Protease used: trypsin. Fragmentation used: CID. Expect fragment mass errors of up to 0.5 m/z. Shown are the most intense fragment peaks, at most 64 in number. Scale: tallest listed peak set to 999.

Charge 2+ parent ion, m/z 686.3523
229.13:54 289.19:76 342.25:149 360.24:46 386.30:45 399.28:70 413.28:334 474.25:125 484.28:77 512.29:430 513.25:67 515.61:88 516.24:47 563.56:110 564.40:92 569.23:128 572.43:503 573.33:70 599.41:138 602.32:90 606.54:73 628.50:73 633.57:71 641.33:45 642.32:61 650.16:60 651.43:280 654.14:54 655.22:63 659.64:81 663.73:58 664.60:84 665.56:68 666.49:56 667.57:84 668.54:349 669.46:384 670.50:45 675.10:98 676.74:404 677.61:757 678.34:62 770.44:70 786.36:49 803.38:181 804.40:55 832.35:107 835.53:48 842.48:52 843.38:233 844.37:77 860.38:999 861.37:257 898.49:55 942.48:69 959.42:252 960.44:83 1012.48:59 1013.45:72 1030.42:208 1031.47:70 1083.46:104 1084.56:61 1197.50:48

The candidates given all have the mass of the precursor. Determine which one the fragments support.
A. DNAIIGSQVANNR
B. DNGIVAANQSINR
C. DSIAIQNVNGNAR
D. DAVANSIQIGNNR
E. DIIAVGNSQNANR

E - DIIAVGNSQNANR. For the b and y ions, the match counts are 7 for A, 5 for B, 4 for C, 5 for D and 21 for E.

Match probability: 0.99
Ion assignments: 229.13: b2 | 289.19: y2 | 342.25: b3 | 360.24: y3 | 413.28: b4 | 474.25: y4 | 484.28: a5 | 512.29: b5 | 513.25: b5 M+1 | 515.61: y10++ | 569.23: b6 | 572.43: y11++ | 602.32: y5 | 677.61: prec-H2O++ | 770.44: b8 | 786.36: y7-NH3 | 803.38: y7 | 804.40: y7 M+1 | 842.48: y8-H2O | 843.38: y8-NH3 | 844.37: y8-NH3 M+1 | 860.38: y8 | 861.37: y8 M+1 | 898.49: b9 | 942.48: y9-NH3 | 959.42: y9 | 960.44: y9 M+1 | 1013.45: y10-NH3 | 1030.42: y10 | 1031.47: y10 M+1 | 1083.46: b11 | 1084.56: b11 M+1 | 1197.50: b12